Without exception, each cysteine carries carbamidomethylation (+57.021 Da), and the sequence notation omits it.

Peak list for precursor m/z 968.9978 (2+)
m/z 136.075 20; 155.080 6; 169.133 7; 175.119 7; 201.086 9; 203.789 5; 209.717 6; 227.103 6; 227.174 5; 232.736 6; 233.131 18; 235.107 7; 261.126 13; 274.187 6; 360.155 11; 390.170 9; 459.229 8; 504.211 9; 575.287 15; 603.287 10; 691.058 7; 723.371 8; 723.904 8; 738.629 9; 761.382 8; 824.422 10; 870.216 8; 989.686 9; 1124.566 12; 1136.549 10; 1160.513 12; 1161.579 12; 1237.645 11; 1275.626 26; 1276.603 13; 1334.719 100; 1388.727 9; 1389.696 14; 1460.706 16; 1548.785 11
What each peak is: 1124.566 = y(11), 1237.645 = y(12) +I, 1334.719 = y(13) +P, 261.126 = b(2) +M[+15.9949]I, 390.170 = b(3) +E, 504.211 = b(5) +GG, 603.287 = b(6) +V, 233.131 = a(2), 575.287 = a(6)
ID: M[+15.9949]IEGGVPITSVNIGGMAFK
Certainty: fairly high, 90%
Formula: C85H141N21O26S2
Mass error: +0.6 ppm
Share of listed intensity explained: 40%
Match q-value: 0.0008
Protein match: PTS system, mannose/fructose/sorbose family, IIB component (ANACAC_03739, B0MJC7)
Location: 92-110
Organism: Anaerostipes caccae

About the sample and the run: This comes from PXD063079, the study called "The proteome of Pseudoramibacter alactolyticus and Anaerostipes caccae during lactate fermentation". Species in the dataset: Anaerostipes caccae and Pseudoramibacter alactolyticus. Recorded for this sample: material: cells; time: mid-exponential phase. Digestion of the proteins employed trypsin. Run on Q Exactive, fragmented with HCD.